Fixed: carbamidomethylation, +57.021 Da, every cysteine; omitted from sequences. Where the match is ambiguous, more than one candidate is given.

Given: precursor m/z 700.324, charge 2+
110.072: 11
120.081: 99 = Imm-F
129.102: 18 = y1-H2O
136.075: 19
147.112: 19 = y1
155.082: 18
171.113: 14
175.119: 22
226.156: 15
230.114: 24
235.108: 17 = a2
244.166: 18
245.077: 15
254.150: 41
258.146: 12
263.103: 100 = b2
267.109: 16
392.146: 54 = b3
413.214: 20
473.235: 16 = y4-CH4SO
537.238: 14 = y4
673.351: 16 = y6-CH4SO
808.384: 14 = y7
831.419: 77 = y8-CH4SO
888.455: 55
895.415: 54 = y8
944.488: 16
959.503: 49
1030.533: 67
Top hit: FDELSATVDQM[Oxidation]K
Confidence: high
Elemental formula: C59H94N14O23S; Theoretical neutral mass: 1398.6337 Da; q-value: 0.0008; Source protein: Eukaryotic translation initiation factor 3 subunit C (LOC101248584, A0A3Q7H1D7); Residues: 66-77; Organism: Solanum lycopersicum; Measured neutral mass: 1398.633 Da

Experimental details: The sample was taken from Solanum lycopersicum. The sample: strain: Micro-Tom; material: stamens from 10 mm floral buds. Digestion enzyme: trypsin. The peptides were measured on Q Exactive.